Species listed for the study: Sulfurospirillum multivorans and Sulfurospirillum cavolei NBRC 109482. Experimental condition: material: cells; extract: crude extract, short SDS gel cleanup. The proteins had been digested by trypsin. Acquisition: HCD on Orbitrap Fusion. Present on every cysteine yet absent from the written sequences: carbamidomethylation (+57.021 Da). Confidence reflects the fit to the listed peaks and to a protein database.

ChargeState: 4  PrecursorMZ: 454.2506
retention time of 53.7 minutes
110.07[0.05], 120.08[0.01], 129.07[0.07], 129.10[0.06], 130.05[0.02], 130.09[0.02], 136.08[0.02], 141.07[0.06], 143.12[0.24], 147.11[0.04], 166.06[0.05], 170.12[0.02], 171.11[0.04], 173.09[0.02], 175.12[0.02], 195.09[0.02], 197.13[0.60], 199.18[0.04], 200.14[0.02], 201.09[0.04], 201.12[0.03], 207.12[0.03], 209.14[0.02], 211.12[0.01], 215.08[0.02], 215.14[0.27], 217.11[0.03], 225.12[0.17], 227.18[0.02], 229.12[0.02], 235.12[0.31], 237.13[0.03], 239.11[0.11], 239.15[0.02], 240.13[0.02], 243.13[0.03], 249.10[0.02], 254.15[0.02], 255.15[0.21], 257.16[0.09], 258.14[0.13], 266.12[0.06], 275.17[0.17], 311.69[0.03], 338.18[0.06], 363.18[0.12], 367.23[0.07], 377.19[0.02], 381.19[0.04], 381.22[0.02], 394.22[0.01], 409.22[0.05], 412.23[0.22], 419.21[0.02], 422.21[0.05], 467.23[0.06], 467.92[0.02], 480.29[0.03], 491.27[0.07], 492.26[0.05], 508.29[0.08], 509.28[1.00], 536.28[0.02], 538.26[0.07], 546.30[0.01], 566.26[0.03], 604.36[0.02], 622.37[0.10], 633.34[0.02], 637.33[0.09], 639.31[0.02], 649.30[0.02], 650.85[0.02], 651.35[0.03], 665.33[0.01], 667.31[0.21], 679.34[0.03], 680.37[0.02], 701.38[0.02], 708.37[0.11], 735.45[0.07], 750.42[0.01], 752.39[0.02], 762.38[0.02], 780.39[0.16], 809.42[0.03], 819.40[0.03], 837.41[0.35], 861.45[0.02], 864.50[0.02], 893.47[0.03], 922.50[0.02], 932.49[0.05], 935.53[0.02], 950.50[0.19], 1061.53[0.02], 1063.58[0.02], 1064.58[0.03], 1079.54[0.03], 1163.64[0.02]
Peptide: ELGITHVEAELLPHQK (confident, 99%)
Molecular formula: C81H132N22O25 | Theoretical neutral mass: 1812.9734 Da | Precursor mass error: -0.1 ppm | Precursor neutral mass: 1812.973 Da | Stretches of unproven order: E1-L2, G3-I4
Assigned peaks:
  110.07 Imm-H
  129.10 y1-H2O
  130.09 y1-NH3
  143.12 int. LG-CO
  147.11 y1
  171.11 int. LG
  173.09 int. EA-CO
  199.18 int. LL-CO
  201.09 int. EA
  201.12 int. VE-CO
  207.12 int. PH-CO
  209.14 int. HV-CO
  211.12 int. TH-CO
  215.14 a2
  225.12 b2-H2O
  227.18 int. LL
  229.12 int. VE
  235.12 int. PH
  237.13 int. HV
  239.11 int. TH
  243.13 b2
  255.15 y4(2+)
  257.16 y2-H2O
  258.14 y2-NH3
  266.12 int. HQ
  275.17 y2
  311.69 y5(2+)
  338.18 int. THV
  363.18 int. PHQ
  394.22 y3-H2O
  409.22 int. GITH
  412.23 y3
  467.23 int. THVE
  467.92 y12(3+)
  491.27 y4-H2O
  492.26 y4-NH3
  509.28 y4
  622.37 y5
  633.34 b6-H2O
  650.85 y11(2+)
  651.35 b6
  701.38 y12(2+)
  735.45 y6
  750.42 b7
  861.45 b8-H2O
  864.50 y7
  922.50 a9
  932.49 b9-H2O
  935.53 y8
  950.50 b9
  1061.53 b10-H2O
  1064.58 y9
  1079.54 b10
  1163.64 y10